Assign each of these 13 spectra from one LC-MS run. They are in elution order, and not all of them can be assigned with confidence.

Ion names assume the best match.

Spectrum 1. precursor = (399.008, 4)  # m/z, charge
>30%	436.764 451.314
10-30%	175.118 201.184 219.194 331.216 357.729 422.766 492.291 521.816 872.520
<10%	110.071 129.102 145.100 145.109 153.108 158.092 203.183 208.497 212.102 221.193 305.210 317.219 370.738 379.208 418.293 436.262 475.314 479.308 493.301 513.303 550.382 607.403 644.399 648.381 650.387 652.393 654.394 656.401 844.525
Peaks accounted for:
  451.314 y1
  550.382 y2
  607.403 y3
  331.216 b3^2
  872.520 b5
  436.764 b5^2
  493.301 b6^2
  521.816 b7^2
  644.399 b3-NH3
  370.738 b4-H2O^2
  513.303 b7-NH3^2
  844.525 a5
  212.102 internal-PN
  305.210 intact tag
Match: (itraq8)-RVTPNIGVK(itraq8) picked at isotope +1 [secure]
Modifications: an iTRAQ 8-plex tag on the N-terminus and an iTRAQ 8-plex tag on K9
Chemical formula: C57[13C]14H126N20[15N]2O18
Monoisotopic mass: 1591.0031 Da
Matched intensity: 55%
Residues whose order the peaks leave open: R1-T3, P4-N5

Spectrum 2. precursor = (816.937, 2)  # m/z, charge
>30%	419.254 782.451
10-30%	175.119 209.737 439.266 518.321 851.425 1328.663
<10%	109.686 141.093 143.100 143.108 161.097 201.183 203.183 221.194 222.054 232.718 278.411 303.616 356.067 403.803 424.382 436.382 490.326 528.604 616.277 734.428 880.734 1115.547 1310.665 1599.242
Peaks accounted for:
  175.119 y1
  782.451 y8
  1115.547 y11
  419.254 b1
  518.321 b2
  851.425 b5
  439.266 y4-NH3
  490.326 a2
Match: (itraq8)-NVMSDPSAAPLAR [favoured]

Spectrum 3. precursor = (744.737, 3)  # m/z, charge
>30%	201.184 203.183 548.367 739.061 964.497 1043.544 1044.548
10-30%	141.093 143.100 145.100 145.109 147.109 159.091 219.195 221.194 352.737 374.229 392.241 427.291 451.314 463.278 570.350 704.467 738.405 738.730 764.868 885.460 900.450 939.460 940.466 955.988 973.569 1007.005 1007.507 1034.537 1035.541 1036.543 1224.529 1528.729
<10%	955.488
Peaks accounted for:
  451.314 y1
  548.367 y2
  704.467 y3
  352.737 y3^2
  885.460 y12^2
  392.241 b1
  463.278 b2
  1528.729 b11
  738.730 p-H2O^3
  739.061 p-NH3^3
  159.091 imm. W
Match: (itraq8)-SAPQSIWYGPDRPK(itraq8) plus a sodium ion in place of a proton (+21.982 Da), site not determined [uncertain]

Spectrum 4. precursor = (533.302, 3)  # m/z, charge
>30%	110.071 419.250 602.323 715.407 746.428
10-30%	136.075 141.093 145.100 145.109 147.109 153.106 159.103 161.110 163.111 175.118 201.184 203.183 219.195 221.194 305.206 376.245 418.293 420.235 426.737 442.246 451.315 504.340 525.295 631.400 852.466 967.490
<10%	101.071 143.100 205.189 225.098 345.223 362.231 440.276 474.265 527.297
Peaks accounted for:
  345.223 y3
  474.265 y4
  602.323 y5
  715.407 y6
  852.466 y7
  426.737 y7^2
  967.490 y8
  419.250 b1
  631.400 b3
  746.428 b4
  442.246 b5^2
  504.340 a2
  527.297 p-H2O^3
  101.071 imm. Q
  110.071 imm. H
Match: (itraq8)-NLVDHLQERLG [secure]
Modifications: an iTRAQ 8-plex tag on the N-terminus
Chemical formula: C62[13C]7H116N21[15N]O21
Monoisotopic mass: 1596.8891 Da
Matched intensity: 51%
Peptide ends: one end was not made by the enzyme
Residues whose order the peaks leave open: L2-V3, R9-G11

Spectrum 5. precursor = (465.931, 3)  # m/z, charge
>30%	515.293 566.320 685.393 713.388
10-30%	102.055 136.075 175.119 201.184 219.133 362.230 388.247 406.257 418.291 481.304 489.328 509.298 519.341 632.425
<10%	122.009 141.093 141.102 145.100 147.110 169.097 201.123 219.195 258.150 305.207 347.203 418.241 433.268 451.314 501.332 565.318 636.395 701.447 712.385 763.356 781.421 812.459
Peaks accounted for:
  175.119 y1
  347.203 y3
  418.241 y4
  515.293 y5
  258.150 y5^2
  763.356 y7
  406.257 b1
  519.341 b2
  632.425 b3
  781.421 b4
  501.332 b2-H2O
Match: (itraq8)-TLLC(mmts)VPATAR picked at isotope +1 [secure]
Modifications: an iTRAQ 8-plex tag on the N-terminus and methylthio (MMTS) blocking on C4
Chemical formula: C53[13C]7H107N16[15N]O16S2
Monoisotopic mass: 1393.7728 Da
Matched intensity: 24%
Residues whose order the peaks leave open: T8-A9

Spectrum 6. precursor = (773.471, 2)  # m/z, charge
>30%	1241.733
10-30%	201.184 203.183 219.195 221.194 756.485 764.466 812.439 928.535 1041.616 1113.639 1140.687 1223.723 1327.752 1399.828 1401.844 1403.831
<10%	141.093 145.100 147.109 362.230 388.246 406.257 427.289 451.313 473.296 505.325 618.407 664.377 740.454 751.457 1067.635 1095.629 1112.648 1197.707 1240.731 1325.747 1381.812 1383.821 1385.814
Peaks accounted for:
  451.313 y1
  928.535 y6
  1041.616 y7
  1140.687 y8
  406.257 b1
  505.325 b2
  618.407 b3
  812.439 b5
  1095.629 b8
  1067.635 a8
  764.466 p-H2O^2
Match: (itraq8)-TVLGDVLAK(itraq8), carrying a sodium ion in place of a proton (+21.982 Da) at an undetermined site [probable]

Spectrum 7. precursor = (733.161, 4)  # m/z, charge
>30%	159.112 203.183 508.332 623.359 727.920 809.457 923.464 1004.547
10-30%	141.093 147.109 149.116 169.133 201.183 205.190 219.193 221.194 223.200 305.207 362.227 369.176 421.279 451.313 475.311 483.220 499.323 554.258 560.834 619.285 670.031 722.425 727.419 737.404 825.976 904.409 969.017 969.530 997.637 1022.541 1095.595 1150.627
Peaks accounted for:
  451.313 y1
  508.332 y2
  623.359 y3
  722.425 y4
  809.457 y5
  362.227 b1
  475.311 b2
  737.404 b4
  923.464 b6
  1022.541 b7
  727.920 b8^2
  825.976 b10^2
  969.017 b13^2
  1004.547 b14^2
  1095.595 b16-H2O^2
  305.207 intact tag
Match: (itraq8)-GIFDADVK(itraq8)PVGDNAISVDGK(itraq8) [secure]
Modifications: an iTRAQ 8-plex tag on the N-terminus, an iTRAQ 8-plex tag on K8 and an iTRAQ 8-plex tag on K20
Chemical formula: C109[13C]21H213N32[15N]3O40
Monoisotopic mass: 2928.6325 Da
Matched intensity: 56%
Peptide ends: one end was not made by the enzyme
Residues whose order the peaks leave open: F3-D4, A5-D6, P9-V10, G11-N13

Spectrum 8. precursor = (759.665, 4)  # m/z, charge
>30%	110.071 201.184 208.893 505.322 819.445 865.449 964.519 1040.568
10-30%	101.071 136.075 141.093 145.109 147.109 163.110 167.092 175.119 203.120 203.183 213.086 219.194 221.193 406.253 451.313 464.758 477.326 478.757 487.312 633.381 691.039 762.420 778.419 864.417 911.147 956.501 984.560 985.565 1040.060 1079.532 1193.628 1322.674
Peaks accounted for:
  175.119 y1
  778.419 y6
  865.449 y7
  964.519 y8
  1079.532 y9
  1040.060 y15^2
  505.322 b2
  633.381 b3
  762.420 b4
  819.445 b5
  956.501 b6
  478.757 b6^2
  691.039 b13^3
  487.312 b2-H2O
  477.326 a2
  213.086 internal-PD
  101.071 imm. Q
  110.071 imm. H
  1040.568 y15^2 M+1
Match: (itraq8)-SLQEGHPDLK(itraq8)ELDVSTNLFQR picked at isotope +1 [secure]
Modifications: an iTRAQ 8-plex tag on the N-terminus and an iTRAQ 8-plex tag on K10
Chemical formula: C119[13C]14H216N36[15N]2O42
Monoisotopic mass: 3033.6345 Da
Matched intensity: 60%
Residues whose order the peaks leave open: S1-L2, P7-L12, T16-Q20

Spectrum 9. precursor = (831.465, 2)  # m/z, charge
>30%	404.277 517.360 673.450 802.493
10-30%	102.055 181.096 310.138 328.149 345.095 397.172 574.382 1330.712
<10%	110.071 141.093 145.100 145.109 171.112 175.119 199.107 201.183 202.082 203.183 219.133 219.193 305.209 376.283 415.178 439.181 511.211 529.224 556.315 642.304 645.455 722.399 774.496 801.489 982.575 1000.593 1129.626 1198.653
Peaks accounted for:
  219.133 y2
  404.277 b1
  517.360 b2
  574.382 b3
  673.450 b4
  802.493 b5
  1000.593 b7
  1129.626 b8
  1330.712 b10
  982.575 b7-H2O
  1198.653 b9-H2O
  376.283 a1
  645.455 a4
  774.496 a5
  171.112 internal-IG
  181.096 internal-PT-H2O
  199.107 internal-PT
  202.082 internal-SN
  310.138 internal-EPT-H2O
  328.149 internal-EPT
  415.178 internal-PTES
  529.224 internal-PTESN
  642.304 internal-PTESNI
  102.055 imm. E
  305.209 intact tag
Match: (itraq8)-VIGVEPTESNILS [secure]
Modifications: an iTRAQ 8-plex tag on the N-terminus
Chemical formula: C66[13C]7H124N17[15N]O25
Monoisotopic mass: 1660.9190 Da
Matched intensity: 79%
Peptide ends: one end was not made by the enzyme
Residues whose order the peaks leave open: P6-T7, S9-N10, L12-S13

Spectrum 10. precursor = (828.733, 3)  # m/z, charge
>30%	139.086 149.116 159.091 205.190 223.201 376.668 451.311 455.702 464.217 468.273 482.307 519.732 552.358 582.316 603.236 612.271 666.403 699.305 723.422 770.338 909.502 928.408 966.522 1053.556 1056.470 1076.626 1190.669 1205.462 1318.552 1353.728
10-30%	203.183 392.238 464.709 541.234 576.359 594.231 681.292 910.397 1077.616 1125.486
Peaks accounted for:
  451.311 y1
  552.358 y2
  666.403 y3
  723.422 y4
  909.502 y5
  966.522 y6
  1053.556 y7
  392.238 b1
  541.234 b2
  612.271 b3
  699.305 b4
  770.338 b5
  928.408 b7
  1056.470 b8
  1205.462 b9
  1318.552 b10
  681.292 b4-H2O
  910.397 b7-H2O
  159.091 imm. W
Match: (itraq8)-SC(mmts)ASAGTQC(mmts)LISGWGNTK(itraq8) [secure]
Modifications: an iTRAQ 8-plex tag on the N-terminus, methylthio (MMTS) blocking on C2, methylthio (MMTS) blocking on C9 and an iTRAQ 8-plex tag on K18
Chemical formula: C89[13C]14H170N28[15N]2O32S4
Monoisotopic mass: 2483.1891 Da
Matched intensity: 51%
Peptide ends: one end was not made by the enzyme
Residues whose order the peaks leave open: G6-T7

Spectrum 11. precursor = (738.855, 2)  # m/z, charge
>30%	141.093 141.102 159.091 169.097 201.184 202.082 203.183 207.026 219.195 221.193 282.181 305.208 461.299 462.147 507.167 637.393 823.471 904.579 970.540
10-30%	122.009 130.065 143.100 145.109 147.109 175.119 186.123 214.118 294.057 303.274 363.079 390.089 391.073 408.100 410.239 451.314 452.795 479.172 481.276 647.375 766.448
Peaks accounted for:
  637.393 y2
  823.471 y3
  970.540 y4
  207.026 b2
  294.057 b3
  408.100 b4
  507.167 b5
  390.089 b4-H2O
  391.073 b4-NH3
  122.009 a1
  479.172 a5
  766.448 internal-FWK(itraq8)
  159.091 imm. W
Match: C(mmts)GSNVFWK(itraq8)W [secure]
Modifications: methylthio (MMTS) blocking on C1 and an iTRAQ 8-plex tag on K8
Chemical formula: C62[13C]7H97N16[15N]O15S2
Monoisotopic mass: 1475.6997 Da
Matched intensity: 36%
Residues whose order the peaks leave open: C1-G2, K8-W9

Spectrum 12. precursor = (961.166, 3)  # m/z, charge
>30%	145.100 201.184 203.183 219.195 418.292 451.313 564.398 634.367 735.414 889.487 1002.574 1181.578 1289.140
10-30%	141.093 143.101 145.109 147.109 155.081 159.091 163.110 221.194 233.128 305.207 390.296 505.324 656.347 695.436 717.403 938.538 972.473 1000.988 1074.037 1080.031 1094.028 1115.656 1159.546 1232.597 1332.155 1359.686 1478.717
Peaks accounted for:
  451.313 y1
  564.398 y2
  695.436 y3
  938.538 y5
  1478.717 y9
  1074.037 y16^2
  1232.597 y19^2
  418.292 b1
  505.324 b2
  634.367 b3
  735.414 b4
  889.487 b6
  1002.574 b7
  1115.656 b8
  717.403 b4-H2O
  390.296 a1
  155.081 internal-PG
  159.091 imm. W
Match: (itraq8)-LSETPGLINSSPYEEGWMIK(itraq8) with a sodium ion in place of a proton (+21.982 Da) (unlocalised) [probable]

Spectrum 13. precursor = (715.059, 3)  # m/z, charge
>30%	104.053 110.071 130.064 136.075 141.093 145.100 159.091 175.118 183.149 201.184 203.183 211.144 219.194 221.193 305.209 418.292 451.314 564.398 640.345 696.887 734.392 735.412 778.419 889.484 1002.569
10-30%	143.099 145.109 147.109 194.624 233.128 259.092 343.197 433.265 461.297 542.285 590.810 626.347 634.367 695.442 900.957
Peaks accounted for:
  175.118 y1
  194.624 y3^2
  433.265 b1
  734.392 b4
Match: (itraq8)-QSVDLNSIAFLFDGRR picked at isotope +1 [uncertain]

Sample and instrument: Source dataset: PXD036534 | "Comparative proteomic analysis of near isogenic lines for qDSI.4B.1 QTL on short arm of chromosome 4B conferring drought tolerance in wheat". Biological source: Triticum aestivum. Flag leaf protein extracted in SDS buffer, chloroform/methanol precipitated, trypsin digested, reduced/alkylated (TCEP/MMTS), iTRAQ 8-plex labelled and pooled; high-pH C18 fractionation into 12 fractions; nanoLC C18 on Q Exactive HF, data-dependent MS/MS. The sample: strain: near-isogenic line pair qDSI.4B.1-8; material: flag leaf; time: 7 days after anthesis; fraction: 8. Cleaved with trypsin. Source instrument: Q Exactive HF.